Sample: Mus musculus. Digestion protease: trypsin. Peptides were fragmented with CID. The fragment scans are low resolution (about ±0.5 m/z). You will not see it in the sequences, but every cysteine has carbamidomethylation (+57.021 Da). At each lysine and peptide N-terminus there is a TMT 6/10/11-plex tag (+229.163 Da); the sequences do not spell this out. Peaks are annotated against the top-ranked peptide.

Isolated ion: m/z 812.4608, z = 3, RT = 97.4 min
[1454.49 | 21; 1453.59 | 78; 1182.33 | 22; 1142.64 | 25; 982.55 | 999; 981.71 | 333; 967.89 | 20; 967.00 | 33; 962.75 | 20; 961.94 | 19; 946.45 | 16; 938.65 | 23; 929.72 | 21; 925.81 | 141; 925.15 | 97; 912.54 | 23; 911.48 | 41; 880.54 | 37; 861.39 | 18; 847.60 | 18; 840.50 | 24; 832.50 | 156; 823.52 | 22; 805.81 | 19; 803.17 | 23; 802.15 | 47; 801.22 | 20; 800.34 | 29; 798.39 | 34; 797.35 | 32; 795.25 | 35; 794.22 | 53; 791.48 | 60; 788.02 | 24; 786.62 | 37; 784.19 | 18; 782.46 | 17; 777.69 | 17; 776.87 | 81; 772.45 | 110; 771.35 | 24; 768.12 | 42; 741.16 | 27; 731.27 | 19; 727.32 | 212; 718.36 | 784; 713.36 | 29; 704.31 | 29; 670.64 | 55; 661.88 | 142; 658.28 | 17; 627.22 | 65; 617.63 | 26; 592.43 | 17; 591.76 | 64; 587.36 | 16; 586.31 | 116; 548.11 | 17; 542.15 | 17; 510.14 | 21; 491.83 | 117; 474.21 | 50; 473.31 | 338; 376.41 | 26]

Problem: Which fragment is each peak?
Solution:
473.31	y2
586.31	y3
772.45	y4
982.55	y6
491.83	y6++
1453.59	b11
727.32	b11++
832.50	b13++
925.81	b14++
981.71	b15++
661.88	b10-H2O++
718.36	b11-H2O++
823.52	b13-H2O++
474.21	y2 isotope
587.36	y3 isotope
1454.49	b11 isotope

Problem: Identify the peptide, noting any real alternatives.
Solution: THPMCNLVASLPLWLPK
Match probability: 99%